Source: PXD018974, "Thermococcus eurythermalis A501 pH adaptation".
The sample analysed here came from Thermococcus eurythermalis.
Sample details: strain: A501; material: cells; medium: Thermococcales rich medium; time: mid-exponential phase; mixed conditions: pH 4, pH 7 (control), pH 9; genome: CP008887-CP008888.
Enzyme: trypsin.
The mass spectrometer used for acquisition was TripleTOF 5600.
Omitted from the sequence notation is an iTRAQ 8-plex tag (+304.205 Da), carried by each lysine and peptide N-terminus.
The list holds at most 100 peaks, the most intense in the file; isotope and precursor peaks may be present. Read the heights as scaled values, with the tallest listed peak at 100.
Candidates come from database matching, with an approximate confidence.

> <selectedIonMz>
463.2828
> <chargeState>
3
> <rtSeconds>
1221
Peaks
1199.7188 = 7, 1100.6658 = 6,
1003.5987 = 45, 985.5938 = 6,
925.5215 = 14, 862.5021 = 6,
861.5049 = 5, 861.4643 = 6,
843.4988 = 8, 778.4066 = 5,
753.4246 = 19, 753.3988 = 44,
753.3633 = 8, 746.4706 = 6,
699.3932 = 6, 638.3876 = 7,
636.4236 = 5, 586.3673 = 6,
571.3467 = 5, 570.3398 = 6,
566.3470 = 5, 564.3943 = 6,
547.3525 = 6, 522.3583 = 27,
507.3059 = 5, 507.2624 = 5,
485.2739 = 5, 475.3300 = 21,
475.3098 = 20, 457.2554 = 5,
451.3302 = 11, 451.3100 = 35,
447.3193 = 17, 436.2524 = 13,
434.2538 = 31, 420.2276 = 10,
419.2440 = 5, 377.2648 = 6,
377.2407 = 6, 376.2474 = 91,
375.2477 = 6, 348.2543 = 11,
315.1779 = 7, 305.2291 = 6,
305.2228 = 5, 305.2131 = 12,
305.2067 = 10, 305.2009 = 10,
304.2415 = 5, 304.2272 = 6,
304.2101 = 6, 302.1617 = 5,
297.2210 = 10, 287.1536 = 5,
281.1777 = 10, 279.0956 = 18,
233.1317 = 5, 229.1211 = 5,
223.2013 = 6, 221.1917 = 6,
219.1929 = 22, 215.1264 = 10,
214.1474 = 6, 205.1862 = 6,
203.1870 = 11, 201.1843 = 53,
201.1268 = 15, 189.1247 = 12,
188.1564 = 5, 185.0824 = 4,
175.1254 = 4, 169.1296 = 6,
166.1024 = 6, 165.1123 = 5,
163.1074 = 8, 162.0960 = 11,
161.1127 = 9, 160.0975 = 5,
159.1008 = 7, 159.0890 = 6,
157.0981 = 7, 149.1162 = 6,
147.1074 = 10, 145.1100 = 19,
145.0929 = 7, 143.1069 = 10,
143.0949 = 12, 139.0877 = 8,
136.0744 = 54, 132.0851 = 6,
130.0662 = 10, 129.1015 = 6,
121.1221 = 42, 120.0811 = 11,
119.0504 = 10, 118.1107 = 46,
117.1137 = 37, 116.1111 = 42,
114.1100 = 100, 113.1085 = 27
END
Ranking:
  AVYDLAK, 99%
Modifications: only the fixed ones
Chemical formula: C50[13C]14H106N14[15N]2O17
Calculated mass: 1386.8332 Da
Precursor mass error: -4.8 ppm
Explained intensity: 45%
Backbone bonds with an ion: 6 of 6
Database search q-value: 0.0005
Protein: Dihydroorotate dehydrogenase (pyrD, A0A097QT02)
Protein positions: 223-229
Peak assignments: 113.1085 = reporter ion | 114.1100 = reporter ion | 116.1111 = reporter ion | 117.1137 = reporter ion | 118.1107 = reporter ion | 121.1221 = reporter ion | 136.0744 = immonium Y | 305.2067 = cleaved tag | 348.2543 = a1 | 376.2474 = b1 | 447.3193 = a2 | 451.3100 = y1 | 457.2554 = y5^2 | 475.3098 = b2 | 522.3583 = y2 | 638.3876 = b3 | 753.3988 = b4